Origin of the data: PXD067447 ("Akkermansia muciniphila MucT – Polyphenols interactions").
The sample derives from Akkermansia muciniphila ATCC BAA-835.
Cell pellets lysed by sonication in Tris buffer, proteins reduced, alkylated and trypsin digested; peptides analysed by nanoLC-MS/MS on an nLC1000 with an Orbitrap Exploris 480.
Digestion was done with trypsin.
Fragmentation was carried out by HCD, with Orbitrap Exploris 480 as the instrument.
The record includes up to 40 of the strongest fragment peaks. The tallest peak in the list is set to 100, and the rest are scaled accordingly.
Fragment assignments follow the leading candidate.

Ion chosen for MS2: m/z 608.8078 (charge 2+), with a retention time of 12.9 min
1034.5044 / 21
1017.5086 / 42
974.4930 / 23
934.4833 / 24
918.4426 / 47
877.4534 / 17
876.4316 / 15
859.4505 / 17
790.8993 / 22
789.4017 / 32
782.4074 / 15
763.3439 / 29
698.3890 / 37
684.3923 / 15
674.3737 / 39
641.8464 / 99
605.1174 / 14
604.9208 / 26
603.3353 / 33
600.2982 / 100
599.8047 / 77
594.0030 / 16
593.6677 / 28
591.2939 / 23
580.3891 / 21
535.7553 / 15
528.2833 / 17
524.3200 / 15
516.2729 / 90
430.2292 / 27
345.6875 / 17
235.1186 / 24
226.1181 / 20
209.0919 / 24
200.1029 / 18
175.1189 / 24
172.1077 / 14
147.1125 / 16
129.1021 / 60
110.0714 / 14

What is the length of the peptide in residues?
Residues: 11.

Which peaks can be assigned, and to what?
147.1125 → y1 +K
603.3353 → y5
674.3737 → y6 +A
789.4017 → y7 +D
918.4426 → y8 +E
1017.5086 → y9 +V
200.1029 → b2 +QA
535.7553 → b10 2+
129.1021 → y1-H2O
172.1077 → a2
599.8047 → parent-H2O 2+
600.2982 → parent-NH3 2+

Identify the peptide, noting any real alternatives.
QAVEDAGWGRK (confidence 99%)

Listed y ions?
y1, y5, y6, y7, y8 and y9.

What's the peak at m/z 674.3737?
It is y6 at m/z 674.3737: the last 6 residues (AGWGRK), charge 1+.

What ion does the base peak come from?
At m/z 600.2982 the ion is parent-NH3 2+, which denotes the whole peptide after loss of ammonia.

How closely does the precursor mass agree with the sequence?
Using the theoretical m/z of 608.8071, one obtains an error of +1.2 ppm.